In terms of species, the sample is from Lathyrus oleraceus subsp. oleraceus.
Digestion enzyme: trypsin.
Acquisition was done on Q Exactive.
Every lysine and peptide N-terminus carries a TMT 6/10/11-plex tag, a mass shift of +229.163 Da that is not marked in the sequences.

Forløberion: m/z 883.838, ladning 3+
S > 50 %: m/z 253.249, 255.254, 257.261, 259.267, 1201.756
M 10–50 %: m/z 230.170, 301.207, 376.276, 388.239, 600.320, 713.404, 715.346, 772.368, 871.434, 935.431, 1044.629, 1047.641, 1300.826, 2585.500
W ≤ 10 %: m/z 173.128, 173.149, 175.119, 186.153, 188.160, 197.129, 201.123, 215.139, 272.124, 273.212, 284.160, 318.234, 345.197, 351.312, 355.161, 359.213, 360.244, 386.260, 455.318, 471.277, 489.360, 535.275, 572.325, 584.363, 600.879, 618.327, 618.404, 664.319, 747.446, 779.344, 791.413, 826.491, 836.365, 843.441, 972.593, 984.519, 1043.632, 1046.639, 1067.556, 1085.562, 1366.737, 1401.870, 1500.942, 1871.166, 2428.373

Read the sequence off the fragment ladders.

A precursor at m/z 883.838 with charge 3+ means a neutral mass of 2648.492 Da.

y series, read from the C-terminus, beginning at water plus a proton (19.018):
y1 376.276: +357.258 = K(+229.16)
y2 489.360: +113.084 = L/I
y3 618.404: +129.044 = E
y4 747.446: +129.042 = E
y6 1201.756: +454.310 = a gap, perhaps K(+229.16) + P
y7 1300.826: +99.070 = V
y8 1401.870: +101.044 = T
y9 1500.942: +99.072 = V
y? 1871.166: +370.224 = an open gap
The last y ion falls 778.33 short of MH+, which corresponds to an open gap

We read the b series from the N-terminus, starting from a proton (1.007):
b1 301.207: +300.200 = A with the terminal +229.16
b2 388.239: +87.032 = S
b3 535.275: +147.036 = M(+15.99)
b4 664.319: +129.044 = E
b5 779.344: +115.025 = a mass that would fit D
b6 836.365: +57.021 = G
b7 935.431: +99.066 = V

Given the precursor mass, the b ion at 935.431 and the y ion at 1500.942 break bonds that are 214.13 apart: a gap, perhaps L/I + T

These singly charged ions give only part of the sequence: ASM(ox)E{115.025}GV{214.13}VTV{454.310}EELK. Mass does not tell L from I, so L stands for either.

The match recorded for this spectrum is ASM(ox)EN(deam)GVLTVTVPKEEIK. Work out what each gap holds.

The gap of 115.025 is N(deam), calculated 115.027.
The gap of 214.13 is LT, calculated 214.132.
The gap of 454.310 is PK(tmt), calculated 454.311.
The peptide's calculated mass is 2648.492 Da.

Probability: 99%
Peaks accounted for: {"y1": 376.276, "y2": 489.360, "y3": 618.404, "y4": 747.446, "y6": 1201.756, "y7": 1300.826, "y8": 1401.870, "y9": 1500.942, "y13": 1871.166, "b1": 301.207, "b2": 388.239, "b3": 535.275, "b4": 664.319, "b5": 779.344, "b6": 836.365, "b7": 935.431, "b3-CH4SO": 471.277, "b4-CH4SO": 600.320, "b5-CH4SO": 715.346, "b6-CH4SO": 772.368, "b7-CH4SO": 871.434, "b8-CH4SO": 984.519, "b9-CH4SO": 1085.562, "a1": 273.212, "a2": 360.244, "internal-N(deam)GV": 272.124, "internal-PKE": 584.363, "internal-PKEE": 713.404, "internal-PKEEI": 826.491, "tag ion": 230.170}